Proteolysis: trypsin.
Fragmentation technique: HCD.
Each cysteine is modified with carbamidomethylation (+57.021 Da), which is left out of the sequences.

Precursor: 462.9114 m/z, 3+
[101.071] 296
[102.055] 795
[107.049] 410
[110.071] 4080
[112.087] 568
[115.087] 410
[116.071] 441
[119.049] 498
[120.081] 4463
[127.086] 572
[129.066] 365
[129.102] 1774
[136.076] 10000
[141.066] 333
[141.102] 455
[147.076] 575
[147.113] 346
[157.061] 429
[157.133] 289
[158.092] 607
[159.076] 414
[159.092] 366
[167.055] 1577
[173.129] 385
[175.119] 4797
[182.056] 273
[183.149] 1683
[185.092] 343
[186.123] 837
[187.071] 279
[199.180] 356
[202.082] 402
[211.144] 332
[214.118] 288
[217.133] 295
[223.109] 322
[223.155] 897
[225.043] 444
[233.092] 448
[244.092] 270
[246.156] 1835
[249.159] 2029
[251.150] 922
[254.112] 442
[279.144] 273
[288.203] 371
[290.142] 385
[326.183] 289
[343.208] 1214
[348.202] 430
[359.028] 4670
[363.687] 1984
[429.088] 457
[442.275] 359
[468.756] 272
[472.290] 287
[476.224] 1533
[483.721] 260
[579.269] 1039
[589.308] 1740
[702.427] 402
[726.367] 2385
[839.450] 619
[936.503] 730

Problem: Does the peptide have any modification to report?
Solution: No.

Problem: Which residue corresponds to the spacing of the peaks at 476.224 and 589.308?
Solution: The residue matching the gap of 113.084 is leucine or isoleucine (L/I), residue mass 113.084.

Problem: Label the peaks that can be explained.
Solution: 136.076 -> imm. Y, 175.119 -> y_1, 110.071 -> imm. H, 726.367 -> y_5, 249.159 -> a_2, 363.687 -> y_5++, 589.308 -> y_4, 183.149 -> int PI-CO, 476.224 -> y_3, 251.150 -> int IH, 223.155 -> int IH-CO, 936.503 -> y_7, 839.450 -> y_6, 158.092 -> y_1-NH3, 112.087 -> imm. R-NH3, 348.202 -> int PIH, 290.142 -> y_2, 159.092 -> imm. W, 185.092 -> int SP, 211.144 -> int PI, 468.756 -> y_7++

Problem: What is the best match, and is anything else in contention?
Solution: LYSSPIHIWDR (confidence 0.99)

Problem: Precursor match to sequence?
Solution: That is an error of +2.3 ppm, since the calculated m/z is 462.9103.

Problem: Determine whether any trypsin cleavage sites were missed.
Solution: No site was missed.